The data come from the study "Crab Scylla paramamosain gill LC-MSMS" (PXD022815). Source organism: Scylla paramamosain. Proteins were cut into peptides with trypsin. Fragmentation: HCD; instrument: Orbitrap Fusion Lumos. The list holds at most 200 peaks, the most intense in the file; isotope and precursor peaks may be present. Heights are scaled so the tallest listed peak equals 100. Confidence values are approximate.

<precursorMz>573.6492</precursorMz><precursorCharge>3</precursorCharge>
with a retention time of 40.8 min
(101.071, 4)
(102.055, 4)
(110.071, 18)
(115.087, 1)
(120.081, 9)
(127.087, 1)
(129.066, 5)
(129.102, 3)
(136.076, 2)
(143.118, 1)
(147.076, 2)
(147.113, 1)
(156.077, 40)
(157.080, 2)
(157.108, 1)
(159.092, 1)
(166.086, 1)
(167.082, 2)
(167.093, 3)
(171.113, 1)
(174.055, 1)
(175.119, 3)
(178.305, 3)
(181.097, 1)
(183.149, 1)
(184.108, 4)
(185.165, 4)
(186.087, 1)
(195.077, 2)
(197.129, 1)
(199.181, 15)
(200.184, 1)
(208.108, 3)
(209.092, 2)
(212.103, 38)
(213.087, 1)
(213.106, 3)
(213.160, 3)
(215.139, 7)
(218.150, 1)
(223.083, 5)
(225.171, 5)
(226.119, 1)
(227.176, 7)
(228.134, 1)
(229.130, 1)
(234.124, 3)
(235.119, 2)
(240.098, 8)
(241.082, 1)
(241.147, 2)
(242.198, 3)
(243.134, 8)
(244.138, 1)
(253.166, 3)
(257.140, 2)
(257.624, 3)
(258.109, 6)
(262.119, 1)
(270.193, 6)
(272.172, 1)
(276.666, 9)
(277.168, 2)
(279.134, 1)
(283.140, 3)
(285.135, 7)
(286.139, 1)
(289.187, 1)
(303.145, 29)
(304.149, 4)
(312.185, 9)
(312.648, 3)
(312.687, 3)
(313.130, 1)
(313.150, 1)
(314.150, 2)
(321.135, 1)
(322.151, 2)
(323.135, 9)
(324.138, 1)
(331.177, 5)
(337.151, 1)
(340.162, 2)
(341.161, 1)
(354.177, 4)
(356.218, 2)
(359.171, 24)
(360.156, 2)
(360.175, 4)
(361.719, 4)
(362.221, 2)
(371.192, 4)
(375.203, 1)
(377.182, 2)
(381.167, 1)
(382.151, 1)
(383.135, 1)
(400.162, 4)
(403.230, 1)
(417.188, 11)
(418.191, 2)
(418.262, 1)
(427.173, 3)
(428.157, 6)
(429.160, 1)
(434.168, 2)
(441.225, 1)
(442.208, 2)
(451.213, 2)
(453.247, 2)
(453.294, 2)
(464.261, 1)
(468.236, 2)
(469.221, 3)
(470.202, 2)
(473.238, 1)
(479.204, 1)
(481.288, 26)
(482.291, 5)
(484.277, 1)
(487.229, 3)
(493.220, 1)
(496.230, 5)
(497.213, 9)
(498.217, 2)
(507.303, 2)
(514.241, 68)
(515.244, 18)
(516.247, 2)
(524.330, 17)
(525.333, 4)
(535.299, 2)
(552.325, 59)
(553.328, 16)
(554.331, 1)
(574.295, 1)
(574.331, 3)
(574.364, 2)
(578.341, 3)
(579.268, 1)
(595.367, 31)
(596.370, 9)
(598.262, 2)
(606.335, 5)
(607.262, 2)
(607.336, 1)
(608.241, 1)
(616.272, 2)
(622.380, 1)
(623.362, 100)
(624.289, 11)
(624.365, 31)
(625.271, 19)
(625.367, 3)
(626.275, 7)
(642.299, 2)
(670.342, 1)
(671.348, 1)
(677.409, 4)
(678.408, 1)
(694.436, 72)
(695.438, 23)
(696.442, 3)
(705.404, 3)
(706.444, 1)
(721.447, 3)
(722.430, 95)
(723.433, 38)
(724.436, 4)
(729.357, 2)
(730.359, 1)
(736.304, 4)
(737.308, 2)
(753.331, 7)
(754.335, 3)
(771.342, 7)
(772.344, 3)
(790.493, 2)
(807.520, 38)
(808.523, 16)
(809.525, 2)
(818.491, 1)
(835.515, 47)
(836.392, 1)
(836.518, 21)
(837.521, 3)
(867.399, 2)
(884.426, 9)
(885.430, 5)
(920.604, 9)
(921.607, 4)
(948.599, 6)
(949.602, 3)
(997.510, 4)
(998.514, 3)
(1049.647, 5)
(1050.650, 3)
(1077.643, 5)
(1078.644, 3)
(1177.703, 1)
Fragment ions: 156.077 (y1+ +H), 303.145 (y2+ +F), 417.188 (y3+ +N), 514.241 (y4+ +P), 257.624 (y4++), 642.299 (y5+ +Q), 771.342 (y6+ +E), 884.426 (y7+ +L), 997.510 (y8+ +L), 270.193 (b2+ +RI), 481.288 (b4+ +PN), 241.147 (b4++), 552.325 (b5+ +A), 276.666 (b5++), 623.362 (b6+ +A), 312.185 (b6++), 722.430 (b7+ +V), 361.719 (b7++), 835.515 (b8+ +L), 418.262 (b8++), 948.599 (b9+ +L), 1077.643 (b10+ +E), 285.135 (y2-H2O+), 400.162 (y3-NH3+), 496.230 (y4-H2O+), 497.213 (y4-NH3+), 625.271 (y5-NH3+), 753.331 (y6-H2O+), 867.399 (y7-NH3+), 253.166 (b2-NH3+), 127.087 (b2-NH3++), 175.119 (b3-H2O++), 464.261 (b4-NH3+), 535.299 (b5-NH3+), 606.335 (b6-NH3+), 705.404 (b7-NH3+), 818.491 (b8-NH3+), 242.198 (a2+), 453.294 (a4+), 524.330 (a5+), 595.367 (a6+), 694.436 (a7+), 807.520 (a8+), 920.604 (a9+), 1049.647 (a10+), 143.118 (internal AV-CO), 171.113 (internal AV), 184.108 (internal PN-CO), 185.165 (internal VL-CO), 186.087 (internal NA), 199.181 (internal LL-CO), 212.103 (internal PN), 213.160 (internal VL), 215.139 (internal LE-CO), 226.119 (internal QP), 227.176 (internal LL), 234.124 (internal NF-CO), 240.098 (internal EQ-H2O), 243.134 (internal LE), 258.109 (internal EQ), 262.119 (internal NF), 283.140 (internal PNA), 340.162 (internal QPN), 354.177 (internal PNAA), 356.218 (internal LLE), 359.171 (internal PNF), 371.192 (internal LEQ), 453.247 (internal PNAAV), 484.277 (internal LLEQ), 487.229 (internal QPNF), 101.071 (immonium Q), 102.055 (immonium E), 110.071 (immonium H), 120.081 (immonium F), 157.080 (y1+ 13C), 200.184 (internal LL-CO 13C), 213.106 (internal PN 13C), 244.138 (internal LE 13C), 277.168 (b5++ 13C), 286.139 (y2-H2O+ 13C), 304.149 (y2+ 13C), 312.687 (b6++ 13C), 360.175 (internal PNF 13C), 362.221 (b7++ 13C), 418.191 (y3+ 13C), 482.291 (b4+ 13C), 498.217 (y4-NH3+ 13C), 515.244 (y4+ 13C), 516.247 (y4+ 13C2), 525.333 (a5+ 13C), 553.328 (b5+ 13C), 554.331 (b5+ 13C2), 596.370 (a6+ 13C), 607.336 (b6-NH3+ 13C), 624.365 (b6+ 13C), 625.367 (b6+ 13C2), 626.275 (y5-NH3+ 13C), 695.438 (a7+ 13C), 696.442 (a7+ 13C2), 723.433 (b7+ 13C), 724.436 (b7+ 13C2), 754.335 (y6-H2O+ 13C), 772.344 (y6+ 13C), 808.523 (a8+ 13C), 809.525 (a8+ 13C2), 836.518 (b8+ 13C), 837.521 (b8+ 13C2), 885.430 (y7+ 13C), 921.607 (a9+ 13C), 949.602 (b9+ 13C), 998.514 (y8+ 13C), 1050.650 (a10+ 13C), 1078.644 (b10+ 13C)
Ranking:
1. RIPNAAVLLEQPNFH | very strong
PTMs: none; Chemical formula: C78H123N23O21; Monoisotopic mass: 1717.9264 Da; Mass error: -0.4 ppm; Share of listed intensity explained: 87%; Cleavages seen: 12 of 14; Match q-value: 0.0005; Observed mass: 1717.926 Da